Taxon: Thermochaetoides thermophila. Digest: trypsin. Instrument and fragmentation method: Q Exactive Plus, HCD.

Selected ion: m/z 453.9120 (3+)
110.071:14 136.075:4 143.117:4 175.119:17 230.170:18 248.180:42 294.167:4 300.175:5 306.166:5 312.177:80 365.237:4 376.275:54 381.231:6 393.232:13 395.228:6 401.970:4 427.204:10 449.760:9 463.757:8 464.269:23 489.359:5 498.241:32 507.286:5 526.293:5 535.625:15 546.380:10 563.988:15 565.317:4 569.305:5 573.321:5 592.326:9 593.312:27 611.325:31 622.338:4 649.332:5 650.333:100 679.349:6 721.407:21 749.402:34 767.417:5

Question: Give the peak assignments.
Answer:
110.071	immonium H
136.075	immonium Y
175.119	y1
230.170	whole tag
294.167	y2-H2O
306.166	y5^2
312.177	y2
365.237	a1
393.232	b1
427.204	y3
464.269	b2
498.241	y4
565.317	a3
593.312	b3
611.325	y5
622.338	a4
650.333	b4
721.407	a5
749.402	b5
767.417	y7

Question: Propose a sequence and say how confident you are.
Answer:
1. (tmt)-YAEGVLADHR - 0.99

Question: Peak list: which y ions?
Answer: y1, y2, y3, y4, y5 and y7.

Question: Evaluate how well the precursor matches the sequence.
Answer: Using the theoretical m/z of 453.9121, one obtains an error of -0.3 ppm.

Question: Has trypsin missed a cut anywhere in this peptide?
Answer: The peptide contains none.